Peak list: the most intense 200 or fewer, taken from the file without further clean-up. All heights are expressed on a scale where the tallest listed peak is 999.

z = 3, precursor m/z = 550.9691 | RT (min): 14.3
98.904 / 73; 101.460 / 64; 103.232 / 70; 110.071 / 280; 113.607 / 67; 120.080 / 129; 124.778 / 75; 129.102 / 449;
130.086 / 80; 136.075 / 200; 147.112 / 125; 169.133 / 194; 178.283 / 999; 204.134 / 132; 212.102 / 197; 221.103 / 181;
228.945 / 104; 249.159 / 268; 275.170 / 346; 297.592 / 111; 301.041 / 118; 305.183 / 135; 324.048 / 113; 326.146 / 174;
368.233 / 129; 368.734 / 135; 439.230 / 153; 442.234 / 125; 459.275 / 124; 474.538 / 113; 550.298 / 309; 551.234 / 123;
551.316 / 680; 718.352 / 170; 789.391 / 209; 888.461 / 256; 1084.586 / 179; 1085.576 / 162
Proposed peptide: PNNLKPVVAEFHGTK (prob. 99%)
Chemical formula: C75H119N21O21
Matched intensity: 35%
Cleavages seen: 10 of 14
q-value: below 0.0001
Source protein: Serotransferrin (TF, Q29443)
Position in protein: 92-106
Neutral mass: 1649.885 Da
Ion assignments: 110.071 imm(H), 120.080 imm(F), 129.102 y1-H2O, 130.086 y1-NH3, 147.112 y1, 212.102 b2, 305.183 y3, 326.146 b3, 439.230 b4, 442.234 y4, 718.352 y6, 789.391 y7, 888.461 y8, 1084.586 y10

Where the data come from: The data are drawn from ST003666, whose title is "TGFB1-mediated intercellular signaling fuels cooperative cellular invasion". The sample derives from Homo sapiens. Digestion: trypsin. The spectra come from Thermo Orbitrap Fusion Lumos Tribrid, and fragmentation was by HCD.